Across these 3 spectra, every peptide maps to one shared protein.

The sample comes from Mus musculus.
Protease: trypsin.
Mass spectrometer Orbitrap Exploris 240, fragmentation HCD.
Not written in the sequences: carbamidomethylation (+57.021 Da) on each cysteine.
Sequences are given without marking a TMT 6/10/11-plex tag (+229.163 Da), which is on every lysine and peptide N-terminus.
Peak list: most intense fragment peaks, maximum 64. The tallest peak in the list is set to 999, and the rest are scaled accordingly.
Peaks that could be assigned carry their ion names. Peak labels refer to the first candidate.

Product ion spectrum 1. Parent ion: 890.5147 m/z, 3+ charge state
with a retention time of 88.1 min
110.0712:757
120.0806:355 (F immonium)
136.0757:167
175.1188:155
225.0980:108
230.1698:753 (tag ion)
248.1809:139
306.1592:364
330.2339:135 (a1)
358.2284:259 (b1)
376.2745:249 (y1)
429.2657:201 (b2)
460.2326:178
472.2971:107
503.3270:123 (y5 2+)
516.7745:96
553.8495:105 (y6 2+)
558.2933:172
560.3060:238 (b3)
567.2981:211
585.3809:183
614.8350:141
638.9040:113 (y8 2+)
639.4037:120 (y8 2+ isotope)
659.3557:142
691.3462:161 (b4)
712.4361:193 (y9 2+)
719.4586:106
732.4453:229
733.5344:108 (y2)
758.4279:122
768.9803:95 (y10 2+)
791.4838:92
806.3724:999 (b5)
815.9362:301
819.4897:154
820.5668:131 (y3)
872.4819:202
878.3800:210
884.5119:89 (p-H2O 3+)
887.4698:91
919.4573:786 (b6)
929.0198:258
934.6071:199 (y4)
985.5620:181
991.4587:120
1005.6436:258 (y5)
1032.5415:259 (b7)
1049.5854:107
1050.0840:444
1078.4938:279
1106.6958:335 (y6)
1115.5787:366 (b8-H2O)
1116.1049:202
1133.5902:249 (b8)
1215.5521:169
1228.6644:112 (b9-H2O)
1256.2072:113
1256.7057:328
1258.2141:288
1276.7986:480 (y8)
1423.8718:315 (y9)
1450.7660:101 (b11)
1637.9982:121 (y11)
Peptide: QAMMDIITLFGLTANSKK
Match confidence: confident

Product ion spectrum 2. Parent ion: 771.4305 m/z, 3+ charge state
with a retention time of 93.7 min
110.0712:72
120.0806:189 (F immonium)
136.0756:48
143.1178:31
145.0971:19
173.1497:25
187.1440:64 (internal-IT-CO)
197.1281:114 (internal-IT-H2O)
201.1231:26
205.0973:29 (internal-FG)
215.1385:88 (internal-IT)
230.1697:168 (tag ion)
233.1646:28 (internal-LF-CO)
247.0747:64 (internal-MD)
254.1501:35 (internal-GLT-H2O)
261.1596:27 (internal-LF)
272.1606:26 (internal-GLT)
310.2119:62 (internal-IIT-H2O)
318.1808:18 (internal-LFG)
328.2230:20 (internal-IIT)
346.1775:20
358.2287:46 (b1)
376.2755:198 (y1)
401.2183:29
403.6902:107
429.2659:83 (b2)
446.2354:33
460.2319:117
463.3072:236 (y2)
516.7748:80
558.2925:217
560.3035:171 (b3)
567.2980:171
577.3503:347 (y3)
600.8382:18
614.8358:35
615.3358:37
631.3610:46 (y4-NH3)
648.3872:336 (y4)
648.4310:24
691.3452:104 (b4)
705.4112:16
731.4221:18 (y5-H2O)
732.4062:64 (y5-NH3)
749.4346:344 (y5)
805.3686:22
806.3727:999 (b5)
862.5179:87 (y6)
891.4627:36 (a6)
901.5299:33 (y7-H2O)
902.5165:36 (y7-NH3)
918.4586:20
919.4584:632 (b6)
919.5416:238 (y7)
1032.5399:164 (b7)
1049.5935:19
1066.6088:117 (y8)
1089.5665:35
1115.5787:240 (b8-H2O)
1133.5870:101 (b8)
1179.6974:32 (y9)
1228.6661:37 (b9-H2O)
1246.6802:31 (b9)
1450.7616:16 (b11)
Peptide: QAMMDIITLFGLTANSK
Match confidence: confident

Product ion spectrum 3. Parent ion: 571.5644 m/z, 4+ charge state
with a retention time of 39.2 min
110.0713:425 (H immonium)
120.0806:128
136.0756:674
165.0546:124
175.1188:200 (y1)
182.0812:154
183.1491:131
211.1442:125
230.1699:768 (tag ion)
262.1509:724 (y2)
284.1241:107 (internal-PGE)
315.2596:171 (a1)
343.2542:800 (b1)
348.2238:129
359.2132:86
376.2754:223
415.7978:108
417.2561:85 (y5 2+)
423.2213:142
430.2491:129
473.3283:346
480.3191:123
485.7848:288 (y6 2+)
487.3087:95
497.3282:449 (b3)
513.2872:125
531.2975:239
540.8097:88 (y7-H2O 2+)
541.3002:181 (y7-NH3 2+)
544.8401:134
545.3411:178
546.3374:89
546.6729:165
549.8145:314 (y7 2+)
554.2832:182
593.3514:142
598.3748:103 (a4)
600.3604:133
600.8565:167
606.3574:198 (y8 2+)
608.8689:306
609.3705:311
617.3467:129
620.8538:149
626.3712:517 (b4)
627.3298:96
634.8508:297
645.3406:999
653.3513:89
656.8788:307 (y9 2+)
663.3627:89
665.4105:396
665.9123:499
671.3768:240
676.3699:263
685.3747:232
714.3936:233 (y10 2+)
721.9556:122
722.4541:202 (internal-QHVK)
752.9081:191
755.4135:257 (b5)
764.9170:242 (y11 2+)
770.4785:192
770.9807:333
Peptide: IPGEETDTIQHVKDSR
Match confidence: confident

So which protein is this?
Carnitine O-palmitoyltransferase 1, liver isoform (Cpt1a, P97742).

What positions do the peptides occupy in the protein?
IPGEETDTIQHVKDSR (317-332), QAMMDIITLFGLTANSK (756-772), QAMMDIITLFGLTANSKK (756-773).

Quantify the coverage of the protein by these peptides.
4% of the protein: 34 of 773 residues.